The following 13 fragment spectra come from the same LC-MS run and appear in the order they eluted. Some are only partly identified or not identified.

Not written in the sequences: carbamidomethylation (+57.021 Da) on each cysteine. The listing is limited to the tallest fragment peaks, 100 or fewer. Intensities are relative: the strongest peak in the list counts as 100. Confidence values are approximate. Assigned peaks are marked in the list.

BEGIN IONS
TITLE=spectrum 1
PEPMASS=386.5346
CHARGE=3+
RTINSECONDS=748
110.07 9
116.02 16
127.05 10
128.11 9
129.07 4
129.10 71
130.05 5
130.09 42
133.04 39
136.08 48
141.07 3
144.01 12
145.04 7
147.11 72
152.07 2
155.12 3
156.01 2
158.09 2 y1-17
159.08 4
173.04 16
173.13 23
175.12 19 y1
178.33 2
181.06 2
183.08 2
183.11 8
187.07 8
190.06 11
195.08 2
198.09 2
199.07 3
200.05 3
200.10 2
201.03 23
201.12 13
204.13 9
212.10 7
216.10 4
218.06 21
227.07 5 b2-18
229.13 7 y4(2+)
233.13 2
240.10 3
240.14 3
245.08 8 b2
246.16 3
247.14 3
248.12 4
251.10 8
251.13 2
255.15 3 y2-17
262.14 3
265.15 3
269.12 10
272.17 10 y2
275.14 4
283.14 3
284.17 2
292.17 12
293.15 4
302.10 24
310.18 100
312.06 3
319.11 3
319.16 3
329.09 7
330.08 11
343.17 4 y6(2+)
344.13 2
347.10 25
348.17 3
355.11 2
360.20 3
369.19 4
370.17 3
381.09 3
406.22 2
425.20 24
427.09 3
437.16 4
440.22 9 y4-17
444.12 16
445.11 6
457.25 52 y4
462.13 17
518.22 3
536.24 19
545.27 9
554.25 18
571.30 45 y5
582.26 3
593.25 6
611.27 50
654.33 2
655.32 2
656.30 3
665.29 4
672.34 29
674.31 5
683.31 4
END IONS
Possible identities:
1) EDLLNNGQPR isolated at M+2: 65%
2) anything else: 35%

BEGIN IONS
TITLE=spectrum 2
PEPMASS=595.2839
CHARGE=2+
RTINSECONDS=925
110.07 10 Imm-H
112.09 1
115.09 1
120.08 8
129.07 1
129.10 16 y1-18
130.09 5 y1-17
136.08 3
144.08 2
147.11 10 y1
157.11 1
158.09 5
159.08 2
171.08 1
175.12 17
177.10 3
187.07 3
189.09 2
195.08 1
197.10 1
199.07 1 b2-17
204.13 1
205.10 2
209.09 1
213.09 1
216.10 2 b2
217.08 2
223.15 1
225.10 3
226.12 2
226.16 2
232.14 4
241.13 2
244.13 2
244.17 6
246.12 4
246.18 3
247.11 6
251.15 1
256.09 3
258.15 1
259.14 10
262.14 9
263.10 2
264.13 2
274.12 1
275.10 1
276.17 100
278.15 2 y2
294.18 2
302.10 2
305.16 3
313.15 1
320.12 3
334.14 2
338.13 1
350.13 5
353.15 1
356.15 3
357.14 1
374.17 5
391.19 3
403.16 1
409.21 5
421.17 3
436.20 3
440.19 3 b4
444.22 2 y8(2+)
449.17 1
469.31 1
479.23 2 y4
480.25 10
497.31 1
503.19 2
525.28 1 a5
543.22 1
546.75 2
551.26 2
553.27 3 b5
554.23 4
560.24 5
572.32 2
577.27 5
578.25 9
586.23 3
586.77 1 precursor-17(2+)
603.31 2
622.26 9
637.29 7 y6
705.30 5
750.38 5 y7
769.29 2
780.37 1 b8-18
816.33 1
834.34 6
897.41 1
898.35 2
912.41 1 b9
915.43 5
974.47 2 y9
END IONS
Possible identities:
1) TNSHLGTSNMK: 85%
2) anything else: 15%
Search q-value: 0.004

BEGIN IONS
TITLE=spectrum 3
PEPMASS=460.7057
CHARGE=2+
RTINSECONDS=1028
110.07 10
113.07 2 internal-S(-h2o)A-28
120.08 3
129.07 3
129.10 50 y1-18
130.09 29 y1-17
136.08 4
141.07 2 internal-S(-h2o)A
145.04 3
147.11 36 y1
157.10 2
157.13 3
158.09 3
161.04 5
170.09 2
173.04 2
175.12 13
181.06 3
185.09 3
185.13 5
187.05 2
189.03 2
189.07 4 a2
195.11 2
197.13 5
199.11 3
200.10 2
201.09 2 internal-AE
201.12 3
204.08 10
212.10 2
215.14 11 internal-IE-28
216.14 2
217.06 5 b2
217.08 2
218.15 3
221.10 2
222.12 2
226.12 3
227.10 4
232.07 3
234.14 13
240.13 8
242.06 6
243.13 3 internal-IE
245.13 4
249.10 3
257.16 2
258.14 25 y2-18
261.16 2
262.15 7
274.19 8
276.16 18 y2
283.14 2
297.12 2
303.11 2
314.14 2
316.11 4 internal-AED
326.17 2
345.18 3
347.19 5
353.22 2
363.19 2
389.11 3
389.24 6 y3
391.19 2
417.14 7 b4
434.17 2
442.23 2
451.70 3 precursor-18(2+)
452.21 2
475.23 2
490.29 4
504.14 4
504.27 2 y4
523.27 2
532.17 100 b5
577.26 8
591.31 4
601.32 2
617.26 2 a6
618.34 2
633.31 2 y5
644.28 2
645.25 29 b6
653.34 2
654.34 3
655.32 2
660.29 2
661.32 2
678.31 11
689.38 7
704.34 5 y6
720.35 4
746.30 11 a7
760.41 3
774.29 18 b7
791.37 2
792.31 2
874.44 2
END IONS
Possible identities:
1) M(ox)S(-h2o)AEDIEK: 90%
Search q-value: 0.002

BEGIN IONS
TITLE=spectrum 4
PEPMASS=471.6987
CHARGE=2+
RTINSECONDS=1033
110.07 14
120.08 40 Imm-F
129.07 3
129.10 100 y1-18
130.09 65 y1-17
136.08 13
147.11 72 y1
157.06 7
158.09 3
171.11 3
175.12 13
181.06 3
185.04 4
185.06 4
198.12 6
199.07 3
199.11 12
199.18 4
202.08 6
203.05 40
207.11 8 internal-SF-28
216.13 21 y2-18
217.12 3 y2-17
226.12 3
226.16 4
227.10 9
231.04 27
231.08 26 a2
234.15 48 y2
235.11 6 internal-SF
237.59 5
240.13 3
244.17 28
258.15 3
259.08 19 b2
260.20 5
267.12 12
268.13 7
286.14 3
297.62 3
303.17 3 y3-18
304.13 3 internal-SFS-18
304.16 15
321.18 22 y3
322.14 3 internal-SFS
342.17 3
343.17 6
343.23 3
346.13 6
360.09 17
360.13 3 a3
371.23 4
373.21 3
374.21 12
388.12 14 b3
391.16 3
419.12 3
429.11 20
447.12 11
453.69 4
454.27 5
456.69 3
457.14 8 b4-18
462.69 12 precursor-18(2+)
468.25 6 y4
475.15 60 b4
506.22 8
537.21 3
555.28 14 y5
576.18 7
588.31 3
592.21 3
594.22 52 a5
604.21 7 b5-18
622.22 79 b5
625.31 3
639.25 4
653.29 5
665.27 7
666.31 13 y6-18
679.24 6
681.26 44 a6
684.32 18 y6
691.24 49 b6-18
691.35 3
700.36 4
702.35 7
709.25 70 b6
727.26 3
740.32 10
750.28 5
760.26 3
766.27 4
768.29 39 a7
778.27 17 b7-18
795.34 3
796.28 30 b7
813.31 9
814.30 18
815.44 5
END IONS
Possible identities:
1) M(ox)E(-h2o)ESFSSK: 90%
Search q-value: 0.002

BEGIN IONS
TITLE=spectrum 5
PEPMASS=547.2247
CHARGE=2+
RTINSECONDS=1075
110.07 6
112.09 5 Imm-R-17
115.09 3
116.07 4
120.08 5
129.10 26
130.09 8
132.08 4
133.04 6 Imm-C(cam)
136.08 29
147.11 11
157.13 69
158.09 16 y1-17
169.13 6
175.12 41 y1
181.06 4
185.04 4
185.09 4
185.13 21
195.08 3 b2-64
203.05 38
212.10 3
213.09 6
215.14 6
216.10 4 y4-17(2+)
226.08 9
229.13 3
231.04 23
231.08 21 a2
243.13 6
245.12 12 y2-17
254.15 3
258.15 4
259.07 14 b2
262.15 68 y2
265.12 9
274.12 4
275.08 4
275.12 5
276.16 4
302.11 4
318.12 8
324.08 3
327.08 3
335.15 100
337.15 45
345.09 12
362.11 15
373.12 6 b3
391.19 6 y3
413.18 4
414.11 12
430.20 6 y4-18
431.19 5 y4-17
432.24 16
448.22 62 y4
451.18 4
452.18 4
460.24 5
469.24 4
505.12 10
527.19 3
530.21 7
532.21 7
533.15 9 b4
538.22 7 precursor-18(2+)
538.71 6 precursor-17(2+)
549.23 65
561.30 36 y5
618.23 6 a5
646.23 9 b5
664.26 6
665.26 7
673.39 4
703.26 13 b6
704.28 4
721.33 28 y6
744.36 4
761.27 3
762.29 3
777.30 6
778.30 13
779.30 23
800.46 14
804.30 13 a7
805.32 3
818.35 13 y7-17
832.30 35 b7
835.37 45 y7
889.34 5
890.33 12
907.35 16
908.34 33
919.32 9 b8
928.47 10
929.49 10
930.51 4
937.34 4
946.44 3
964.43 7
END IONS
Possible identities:
1) M(ox)E(-h2o)NCLGESR: 90%
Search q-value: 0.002

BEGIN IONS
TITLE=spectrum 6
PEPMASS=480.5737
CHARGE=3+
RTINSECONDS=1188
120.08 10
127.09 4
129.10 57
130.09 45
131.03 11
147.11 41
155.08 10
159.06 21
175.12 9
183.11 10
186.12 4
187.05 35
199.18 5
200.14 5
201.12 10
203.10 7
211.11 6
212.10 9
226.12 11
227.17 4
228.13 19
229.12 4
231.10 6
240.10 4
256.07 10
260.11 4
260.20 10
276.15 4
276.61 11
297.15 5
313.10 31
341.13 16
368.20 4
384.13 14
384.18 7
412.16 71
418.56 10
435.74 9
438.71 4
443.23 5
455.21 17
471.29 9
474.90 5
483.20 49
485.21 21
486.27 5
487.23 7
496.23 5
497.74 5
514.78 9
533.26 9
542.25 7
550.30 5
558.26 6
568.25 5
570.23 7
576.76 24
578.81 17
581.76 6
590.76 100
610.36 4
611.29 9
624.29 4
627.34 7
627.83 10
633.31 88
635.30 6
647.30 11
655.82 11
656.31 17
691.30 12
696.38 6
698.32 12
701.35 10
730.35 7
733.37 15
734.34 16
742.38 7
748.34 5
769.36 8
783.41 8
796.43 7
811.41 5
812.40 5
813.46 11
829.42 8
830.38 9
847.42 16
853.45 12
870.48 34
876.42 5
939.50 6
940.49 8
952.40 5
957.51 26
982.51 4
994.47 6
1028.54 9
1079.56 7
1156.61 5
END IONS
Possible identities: unassigned

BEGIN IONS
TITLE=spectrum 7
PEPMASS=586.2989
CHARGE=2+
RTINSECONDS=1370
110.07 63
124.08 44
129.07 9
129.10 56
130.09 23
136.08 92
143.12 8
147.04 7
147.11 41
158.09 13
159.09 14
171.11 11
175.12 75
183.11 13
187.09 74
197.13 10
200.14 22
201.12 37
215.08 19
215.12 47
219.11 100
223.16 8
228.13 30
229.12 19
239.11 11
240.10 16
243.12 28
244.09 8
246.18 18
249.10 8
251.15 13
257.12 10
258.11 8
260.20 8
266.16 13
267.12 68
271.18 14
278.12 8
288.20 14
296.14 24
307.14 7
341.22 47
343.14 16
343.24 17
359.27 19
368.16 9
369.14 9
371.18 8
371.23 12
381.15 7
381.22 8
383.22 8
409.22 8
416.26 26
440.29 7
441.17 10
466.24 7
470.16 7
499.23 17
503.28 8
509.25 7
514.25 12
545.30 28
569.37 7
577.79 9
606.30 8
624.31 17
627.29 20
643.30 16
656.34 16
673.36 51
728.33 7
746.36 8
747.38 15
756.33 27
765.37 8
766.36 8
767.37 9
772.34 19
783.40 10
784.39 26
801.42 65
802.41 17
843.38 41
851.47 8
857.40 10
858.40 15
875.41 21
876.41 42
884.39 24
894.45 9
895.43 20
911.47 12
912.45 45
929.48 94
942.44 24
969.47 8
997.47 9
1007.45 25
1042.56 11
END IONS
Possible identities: unassigned

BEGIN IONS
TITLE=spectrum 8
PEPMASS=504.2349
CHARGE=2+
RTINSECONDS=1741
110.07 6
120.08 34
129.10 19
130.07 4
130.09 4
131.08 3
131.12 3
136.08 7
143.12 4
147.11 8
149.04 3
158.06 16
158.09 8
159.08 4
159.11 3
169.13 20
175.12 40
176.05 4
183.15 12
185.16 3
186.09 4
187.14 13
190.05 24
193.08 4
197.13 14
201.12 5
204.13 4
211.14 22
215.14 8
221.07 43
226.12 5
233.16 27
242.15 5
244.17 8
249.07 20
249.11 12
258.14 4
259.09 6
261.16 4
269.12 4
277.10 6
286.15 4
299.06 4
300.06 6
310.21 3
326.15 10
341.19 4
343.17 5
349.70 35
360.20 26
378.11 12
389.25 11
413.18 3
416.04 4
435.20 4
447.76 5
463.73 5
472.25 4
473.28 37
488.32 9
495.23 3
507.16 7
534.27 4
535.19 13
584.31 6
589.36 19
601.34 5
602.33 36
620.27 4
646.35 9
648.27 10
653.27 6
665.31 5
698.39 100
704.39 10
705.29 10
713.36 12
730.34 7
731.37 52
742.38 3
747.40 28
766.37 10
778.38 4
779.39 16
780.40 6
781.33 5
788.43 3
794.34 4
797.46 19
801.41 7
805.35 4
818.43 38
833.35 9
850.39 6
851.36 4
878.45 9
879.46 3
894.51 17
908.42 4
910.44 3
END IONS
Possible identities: no reliable match

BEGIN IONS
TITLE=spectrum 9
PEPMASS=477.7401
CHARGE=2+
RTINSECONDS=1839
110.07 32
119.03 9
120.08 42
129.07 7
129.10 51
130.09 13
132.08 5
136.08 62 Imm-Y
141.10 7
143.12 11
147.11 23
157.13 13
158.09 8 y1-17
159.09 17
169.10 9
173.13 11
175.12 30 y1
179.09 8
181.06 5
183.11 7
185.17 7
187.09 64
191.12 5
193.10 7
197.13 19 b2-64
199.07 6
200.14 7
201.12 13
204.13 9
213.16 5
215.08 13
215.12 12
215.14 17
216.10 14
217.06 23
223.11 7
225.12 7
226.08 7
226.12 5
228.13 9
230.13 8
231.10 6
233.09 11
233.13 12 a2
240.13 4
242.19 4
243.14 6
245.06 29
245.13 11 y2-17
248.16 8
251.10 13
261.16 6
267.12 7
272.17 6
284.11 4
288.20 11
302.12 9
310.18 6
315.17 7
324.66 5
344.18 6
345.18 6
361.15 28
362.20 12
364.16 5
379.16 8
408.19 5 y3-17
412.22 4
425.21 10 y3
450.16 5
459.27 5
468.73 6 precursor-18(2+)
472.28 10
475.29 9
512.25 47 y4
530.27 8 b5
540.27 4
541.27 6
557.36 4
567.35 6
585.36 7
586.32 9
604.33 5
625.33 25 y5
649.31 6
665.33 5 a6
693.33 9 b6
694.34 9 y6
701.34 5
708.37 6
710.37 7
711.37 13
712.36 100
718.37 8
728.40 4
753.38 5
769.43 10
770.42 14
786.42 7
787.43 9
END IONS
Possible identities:
1) M(ox)IS(-h2o)LSYSR: 25%
2) anything else: 75%

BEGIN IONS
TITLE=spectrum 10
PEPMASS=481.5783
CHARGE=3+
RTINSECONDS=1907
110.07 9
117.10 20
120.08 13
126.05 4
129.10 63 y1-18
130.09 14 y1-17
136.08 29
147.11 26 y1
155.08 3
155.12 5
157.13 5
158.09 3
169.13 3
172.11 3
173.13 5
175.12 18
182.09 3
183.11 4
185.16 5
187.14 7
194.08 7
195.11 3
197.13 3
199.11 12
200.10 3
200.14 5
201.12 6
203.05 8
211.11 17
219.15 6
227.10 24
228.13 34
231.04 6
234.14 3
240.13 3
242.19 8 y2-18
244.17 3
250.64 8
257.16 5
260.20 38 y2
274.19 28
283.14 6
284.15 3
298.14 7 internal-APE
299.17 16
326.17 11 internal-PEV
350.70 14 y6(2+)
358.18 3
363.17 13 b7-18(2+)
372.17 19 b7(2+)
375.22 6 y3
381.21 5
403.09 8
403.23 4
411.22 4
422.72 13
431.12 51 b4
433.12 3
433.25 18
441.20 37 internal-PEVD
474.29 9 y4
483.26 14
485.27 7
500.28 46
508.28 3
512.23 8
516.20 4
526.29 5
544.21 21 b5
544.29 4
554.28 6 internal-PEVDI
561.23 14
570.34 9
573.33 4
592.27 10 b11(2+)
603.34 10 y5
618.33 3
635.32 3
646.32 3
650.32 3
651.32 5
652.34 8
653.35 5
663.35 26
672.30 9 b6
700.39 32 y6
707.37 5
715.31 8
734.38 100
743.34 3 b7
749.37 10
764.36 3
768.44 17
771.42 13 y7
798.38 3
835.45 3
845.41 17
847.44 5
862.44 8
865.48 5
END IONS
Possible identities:
1) M(ox)EGD(-h2o)LKAPEVDIK: 45%
2) M(ox)E(-h2o)GDLKAPEVDIK: 40%
The fragments leave the site open.

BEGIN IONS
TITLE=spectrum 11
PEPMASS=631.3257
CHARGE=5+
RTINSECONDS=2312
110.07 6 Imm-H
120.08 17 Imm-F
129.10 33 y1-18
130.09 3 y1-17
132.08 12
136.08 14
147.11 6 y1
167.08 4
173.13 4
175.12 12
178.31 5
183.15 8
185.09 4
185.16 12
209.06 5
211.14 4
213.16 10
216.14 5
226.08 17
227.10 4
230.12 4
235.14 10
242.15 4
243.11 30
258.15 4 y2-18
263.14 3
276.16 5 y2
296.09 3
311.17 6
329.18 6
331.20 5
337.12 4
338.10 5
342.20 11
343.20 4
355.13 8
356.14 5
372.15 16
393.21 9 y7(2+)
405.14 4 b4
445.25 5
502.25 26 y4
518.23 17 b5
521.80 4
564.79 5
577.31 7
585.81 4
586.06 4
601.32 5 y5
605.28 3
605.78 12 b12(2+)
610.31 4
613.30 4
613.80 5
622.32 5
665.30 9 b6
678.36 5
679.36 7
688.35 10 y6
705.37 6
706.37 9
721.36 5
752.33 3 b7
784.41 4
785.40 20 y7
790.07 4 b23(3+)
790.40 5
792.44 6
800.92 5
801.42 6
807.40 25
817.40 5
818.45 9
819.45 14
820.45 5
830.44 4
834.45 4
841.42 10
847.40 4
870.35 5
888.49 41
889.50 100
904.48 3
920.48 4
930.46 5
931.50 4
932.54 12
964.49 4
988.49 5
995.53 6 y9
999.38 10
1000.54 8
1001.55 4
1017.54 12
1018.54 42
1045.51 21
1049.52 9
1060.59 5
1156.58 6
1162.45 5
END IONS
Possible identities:
1) M(ox)S(-h2o)STIFSTGGKDPLSANHSLKPLPSVPEEK: 5%
2) M(ox)SS(-h2o)TIFSTGGKDPLSANHSLKPLPSVPEEK: 5%
3) M(ox)SSTIFS(-h2o)TGGKDPLSANHSLKPLPSVPEEK: 5%
4) M(ox)SST(-h2o)IFSTGGKDPLSANHSLKPLPSVPEEK: 5%
5) anything else: 80%
The fragments leave the site open.

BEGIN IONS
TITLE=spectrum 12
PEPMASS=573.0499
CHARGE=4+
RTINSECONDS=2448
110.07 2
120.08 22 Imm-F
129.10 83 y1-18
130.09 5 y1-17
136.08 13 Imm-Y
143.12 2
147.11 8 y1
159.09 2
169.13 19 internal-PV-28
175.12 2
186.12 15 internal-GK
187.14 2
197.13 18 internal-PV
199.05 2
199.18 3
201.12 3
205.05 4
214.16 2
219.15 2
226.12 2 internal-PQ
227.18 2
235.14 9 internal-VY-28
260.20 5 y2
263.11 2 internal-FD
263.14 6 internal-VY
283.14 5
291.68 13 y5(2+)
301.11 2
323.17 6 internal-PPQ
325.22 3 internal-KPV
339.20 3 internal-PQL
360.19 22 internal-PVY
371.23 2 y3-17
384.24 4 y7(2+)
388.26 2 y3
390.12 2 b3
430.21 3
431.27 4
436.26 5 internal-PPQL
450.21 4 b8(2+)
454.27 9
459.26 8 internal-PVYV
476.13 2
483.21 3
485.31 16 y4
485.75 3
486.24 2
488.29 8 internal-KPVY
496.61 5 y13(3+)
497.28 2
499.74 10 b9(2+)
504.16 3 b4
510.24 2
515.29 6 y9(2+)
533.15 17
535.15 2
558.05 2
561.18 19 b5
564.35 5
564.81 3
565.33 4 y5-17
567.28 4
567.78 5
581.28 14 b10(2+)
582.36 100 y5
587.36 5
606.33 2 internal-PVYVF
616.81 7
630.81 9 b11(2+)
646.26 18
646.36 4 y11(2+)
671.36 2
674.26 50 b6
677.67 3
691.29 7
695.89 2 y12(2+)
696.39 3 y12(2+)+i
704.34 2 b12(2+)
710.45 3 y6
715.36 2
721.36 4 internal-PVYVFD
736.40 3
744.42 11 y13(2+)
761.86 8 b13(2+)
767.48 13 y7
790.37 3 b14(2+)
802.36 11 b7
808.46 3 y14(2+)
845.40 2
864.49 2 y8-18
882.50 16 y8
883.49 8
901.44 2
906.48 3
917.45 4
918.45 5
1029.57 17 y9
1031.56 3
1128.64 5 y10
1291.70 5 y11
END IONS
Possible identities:
1) M(ox)ME(-h2o)NGIKPVYVFDGKPPQLK: 70%
2) MM(ox)E(-h2o)NGIKPVYVFDGKPPQLK: 20%
3) anything else: 10%
The fragments leave the site open.

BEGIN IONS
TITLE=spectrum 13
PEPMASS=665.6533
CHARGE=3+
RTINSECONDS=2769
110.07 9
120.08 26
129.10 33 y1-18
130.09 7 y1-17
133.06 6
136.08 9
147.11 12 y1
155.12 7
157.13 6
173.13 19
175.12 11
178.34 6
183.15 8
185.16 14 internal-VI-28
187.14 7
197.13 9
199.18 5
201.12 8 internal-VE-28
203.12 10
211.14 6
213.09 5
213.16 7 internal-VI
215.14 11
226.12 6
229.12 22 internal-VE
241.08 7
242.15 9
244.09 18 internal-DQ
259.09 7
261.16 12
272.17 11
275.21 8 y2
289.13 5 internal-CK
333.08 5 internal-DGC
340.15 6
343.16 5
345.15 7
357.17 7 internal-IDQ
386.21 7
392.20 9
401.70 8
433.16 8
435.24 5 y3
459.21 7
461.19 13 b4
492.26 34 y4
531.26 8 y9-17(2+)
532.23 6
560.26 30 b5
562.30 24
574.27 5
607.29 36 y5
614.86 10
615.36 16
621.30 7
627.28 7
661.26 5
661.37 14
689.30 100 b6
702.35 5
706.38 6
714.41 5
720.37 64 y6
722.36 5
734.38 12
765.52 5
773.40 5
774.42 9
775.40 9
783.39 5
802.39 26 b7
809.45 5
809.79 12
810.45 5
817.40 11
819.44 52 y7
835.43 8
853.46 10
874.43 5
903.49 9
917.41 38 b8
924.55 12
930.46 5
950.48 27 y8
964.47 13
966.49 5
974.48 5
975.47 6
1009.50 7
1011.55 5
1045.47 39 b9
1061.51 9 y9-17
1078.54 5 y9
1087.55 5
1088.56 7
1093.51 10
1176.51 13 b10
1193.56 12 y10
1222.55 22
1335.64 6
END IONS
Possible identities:
1) M(ox)VT(-h2o)MVEIDQMVIDGCKK: 40%
2) MVT(-h2o)M(ox)VEIDQMVIDGCKK: 35%
3) MVTM(ox)VE(-h2o)IDQMVIDGCKK: 15%
4) anything else: 10%
The fragments leave the site open.

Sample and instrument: This one is from Homo sapiens. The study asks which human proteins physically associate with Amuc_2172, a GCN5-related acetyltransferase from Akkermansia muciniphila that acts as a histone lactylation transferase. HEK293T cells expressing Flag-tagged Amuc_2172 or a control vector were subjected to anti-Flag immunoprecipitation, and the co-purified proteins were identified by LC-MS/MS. Sample conditions: strain: HEK293T; material: cells; genotype: control vector; treatment: control (empty vector); extract: anti-Flag immunoprecipitation. Digestion was done with trypsin. The instrument in this experiment was Orbitrap Fusion Lumos; ions were fragmented by HCD.